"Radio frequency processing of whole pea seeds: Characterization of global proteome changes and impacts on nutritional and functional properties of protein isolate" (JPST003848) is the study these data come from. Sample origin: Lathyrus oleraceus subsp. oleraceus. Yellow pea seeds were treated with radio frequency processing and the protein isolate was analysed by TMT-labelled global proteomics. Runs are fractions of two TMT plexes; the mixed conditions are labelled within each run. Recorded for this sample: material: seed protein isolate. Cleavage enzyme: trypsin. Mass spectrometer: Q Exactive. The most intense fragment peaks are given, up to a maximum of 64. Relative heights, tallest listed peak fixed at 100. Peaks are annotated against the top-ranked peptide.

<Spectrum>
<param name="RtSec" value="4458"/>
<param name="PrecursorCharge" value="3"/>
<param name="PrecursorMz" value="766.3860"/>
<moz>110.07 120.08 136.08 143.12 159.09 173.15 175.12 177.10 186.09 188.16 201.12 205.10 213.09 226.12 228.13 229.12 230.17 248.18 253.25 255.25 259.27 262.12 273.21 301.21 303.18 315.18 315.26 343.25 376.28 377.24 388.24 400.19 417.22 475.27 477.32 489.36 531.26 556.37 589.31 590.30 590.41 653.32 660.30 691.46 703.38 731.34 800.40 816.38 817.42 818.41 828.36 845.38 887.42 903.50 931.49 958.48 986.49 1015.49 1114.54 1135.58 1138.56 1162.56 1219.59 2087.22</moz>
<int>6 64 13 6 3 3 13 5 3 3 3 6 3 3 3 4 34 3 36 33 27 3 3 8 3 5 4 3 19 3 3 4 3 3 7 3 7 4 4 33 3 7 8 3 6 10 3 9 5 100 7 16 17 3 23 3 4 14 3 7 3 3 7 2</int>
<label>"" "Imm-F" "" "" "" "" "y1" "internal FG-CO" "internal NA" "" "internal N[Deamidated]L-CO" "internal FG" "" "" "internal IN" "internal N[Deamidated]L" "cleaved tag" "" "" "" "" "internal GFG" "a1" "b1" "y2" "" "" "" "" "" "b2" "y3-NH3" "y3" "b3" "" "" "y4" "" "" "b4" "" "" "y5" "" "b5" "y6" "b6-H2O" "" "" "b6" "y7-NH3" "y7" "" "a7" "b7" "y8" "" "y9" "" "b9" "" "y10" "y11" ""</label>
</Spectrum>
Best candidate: [TMT6plex]-ASSN[Deamidated]LDLFGFGINAENNQR, probability 98%
Modifications: a TMT 6/10/11-plex tag on the N-terminus and deamidation on N4
Chemical formula: C96[13C]4H154N27[15N]O34
Monoisotopic mass: 2296.1287 Da
Error: +3.3 ppm
Backbone bonds with an ion: 18 of 18
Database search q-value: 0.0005
Precursor neutral mass: 2296.136 Da